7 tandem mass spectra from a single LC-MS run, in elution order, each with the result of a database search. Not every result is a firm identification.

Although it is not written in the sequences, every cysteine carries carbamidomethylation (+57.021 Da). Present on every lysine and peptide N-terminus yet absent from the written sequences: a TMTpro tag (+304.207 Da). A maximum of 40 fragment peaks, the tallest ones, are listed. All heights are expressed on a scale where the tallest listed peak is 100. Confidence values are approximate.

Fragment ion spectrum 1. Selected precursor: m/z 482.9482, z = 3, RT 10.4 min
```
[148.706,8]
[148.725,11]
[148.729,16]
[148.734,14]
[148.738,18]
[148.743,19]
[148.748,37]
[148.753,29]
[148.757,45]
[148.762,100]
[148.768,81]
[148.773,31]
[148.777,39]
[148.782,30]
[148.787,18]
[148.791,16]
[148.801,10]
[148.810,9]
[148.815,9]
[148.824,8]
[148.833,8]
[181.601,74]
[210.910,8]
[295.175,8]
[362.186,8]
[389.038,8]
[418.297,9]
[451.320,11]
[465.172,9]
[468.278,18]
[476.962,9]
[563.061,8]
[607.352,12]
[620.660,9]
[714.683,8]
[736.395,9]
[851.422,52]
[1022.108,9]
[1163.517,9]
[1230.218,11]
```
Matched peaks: -
Candidate: no peptide assigned
Observed mass: 1445.823 Da

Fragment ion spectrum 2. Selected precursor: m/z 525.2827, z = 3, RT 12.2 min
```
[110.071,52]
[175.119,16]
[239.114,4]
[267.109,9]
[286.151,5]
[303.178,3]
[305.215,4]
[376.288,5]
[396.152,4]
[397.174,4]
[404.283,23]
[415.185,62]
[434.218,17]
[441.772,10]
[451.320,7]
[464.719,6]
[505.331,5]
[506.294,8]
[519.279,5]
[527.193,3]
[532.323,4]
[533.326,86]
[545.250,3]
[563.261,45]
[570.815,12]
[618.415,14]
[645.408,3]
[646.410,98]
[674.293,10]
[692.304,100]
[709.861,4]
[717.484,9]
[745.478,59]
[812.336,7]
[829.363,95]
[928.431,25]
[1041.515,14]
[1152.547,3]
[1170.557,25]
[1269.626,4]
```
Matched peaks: -
Candidate: no peptide assigned
Observed mass: 1572.826 Da

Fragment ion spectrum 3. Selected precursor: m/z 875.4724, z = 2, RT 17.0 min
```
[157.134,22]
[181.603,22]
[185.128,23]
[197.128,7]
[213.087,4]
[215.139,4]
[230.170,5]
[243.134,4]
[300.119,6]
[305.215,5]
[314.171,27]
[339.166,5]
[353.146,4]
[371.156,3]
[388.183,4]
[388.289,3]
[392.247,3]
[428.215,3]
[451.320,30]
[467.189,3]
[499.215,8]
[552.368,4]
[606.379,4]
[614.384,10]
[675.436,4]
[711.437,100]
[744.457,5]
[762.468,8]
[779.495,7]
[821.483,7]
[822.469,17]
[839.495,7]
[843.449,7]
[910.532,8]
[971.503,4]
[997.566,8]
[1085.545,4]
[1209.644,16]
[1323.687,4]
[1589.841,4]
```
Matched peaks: -
Candidate: unknown
Observed mass: 1748.930 Da

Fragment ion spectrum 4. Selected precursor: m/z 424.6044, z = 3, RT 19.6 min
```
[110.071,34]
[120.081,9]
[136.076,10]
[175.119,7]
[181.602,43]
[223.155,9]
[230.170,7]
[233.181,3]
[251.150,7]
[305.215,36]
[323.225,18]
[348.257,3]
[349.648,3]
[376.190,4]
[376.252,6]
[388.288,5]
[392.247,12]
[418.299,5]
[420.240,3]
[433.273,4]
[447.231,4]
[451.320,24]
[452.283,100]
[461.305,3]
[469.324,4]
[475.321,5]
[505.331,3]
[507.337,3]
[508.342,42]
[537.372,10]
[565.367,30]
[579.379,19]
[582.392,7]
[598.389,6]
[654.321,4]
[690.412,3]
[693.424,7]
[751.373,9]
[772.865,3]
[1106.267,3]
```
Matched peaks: -
Candidate: no confident match
Observed mass: 1270.791 Da

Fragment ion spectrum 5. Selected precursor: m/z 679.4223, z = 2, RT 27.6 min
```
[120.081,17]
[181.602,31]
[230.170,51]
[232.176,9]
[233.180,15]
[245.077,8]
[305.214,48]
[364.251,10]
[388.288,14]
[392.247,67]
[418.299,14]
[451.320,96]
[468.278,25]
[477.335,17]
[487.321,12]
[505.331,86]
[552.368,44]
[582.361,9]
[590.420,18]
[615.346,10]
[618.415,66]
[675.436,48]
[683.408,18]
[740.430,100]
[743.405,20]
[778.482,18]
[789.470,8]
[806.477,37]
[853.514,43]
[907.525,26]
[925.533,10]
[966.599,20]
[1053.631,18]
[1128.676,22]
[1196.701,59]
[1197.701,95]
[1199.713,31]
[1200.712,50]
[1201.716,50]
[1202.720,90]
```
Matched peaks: 451.320: y1, 552.368: y2, 683.408: y3, 740.430: y4, 853.514: y5, 966.599: y6, 392.247: b1, 505.331: b2, 618.415: b3, 675.436: b4, 806.477: b5, 907.525: b6, 487.321: b2-H2O, 364.251: a1, 477.335: a2, 590.420: a3, 778.482: a5, 305.214: whole tag
Candidate: SLIGMTK - probable, 90%
Modifications: only the fixed ones
Matched intensity: 54%
Observed mass: 1356.830 Da

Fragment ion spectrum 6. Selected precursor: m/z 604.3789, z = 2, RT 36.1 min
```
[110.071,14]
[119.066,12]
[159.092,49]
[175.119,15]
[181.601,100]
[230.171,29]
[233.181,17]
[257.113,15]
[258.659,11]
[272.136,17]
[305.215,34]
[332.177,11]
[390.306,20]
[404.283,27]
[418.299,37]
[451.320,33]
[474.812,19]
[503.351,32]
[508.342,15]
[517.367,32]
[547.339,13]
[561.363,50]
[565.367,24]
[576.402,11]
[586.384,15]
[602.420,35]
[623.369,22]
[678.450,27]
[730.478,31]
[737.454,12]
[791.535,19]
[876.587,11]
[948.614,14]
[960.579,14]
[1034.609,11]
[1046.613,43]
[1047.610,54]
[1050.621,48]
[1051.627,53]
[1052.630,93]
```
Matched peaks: -
Candidate: unassigned
Observed mass: 1206.743 Da

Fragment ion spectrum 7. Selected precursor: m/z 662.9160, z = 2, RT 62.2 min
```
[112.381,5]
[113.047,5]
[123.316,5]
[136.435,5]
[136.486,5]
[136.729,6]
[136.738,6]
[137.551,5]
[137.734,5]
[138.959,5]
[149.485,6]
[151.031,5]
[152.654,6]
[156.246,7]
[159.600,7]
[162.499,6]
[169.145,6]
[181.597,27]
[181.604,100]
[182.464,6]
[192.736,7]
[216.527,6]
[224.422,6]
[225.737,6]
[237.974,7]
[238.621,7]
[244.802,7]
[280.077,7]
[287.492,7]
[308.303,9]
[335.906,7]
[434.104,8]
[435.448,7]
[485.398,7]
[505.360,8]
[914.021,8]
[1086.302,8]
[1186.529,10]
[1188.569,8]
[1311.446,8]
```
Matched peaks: -
Candidate: not identified
Observed mass: 1323.817 Da

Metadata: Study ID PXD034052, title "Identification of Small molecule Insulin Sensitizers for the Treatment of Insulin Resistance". Species sampled: Mus musculus. Recorded for this sample: multiplex: pooled TMTpro-16plex channels of mixed experimental conditions. The proteins underwent trypsin digestion. The spectra come from Orbitrap Eclipse, and fragmentation was by HCD.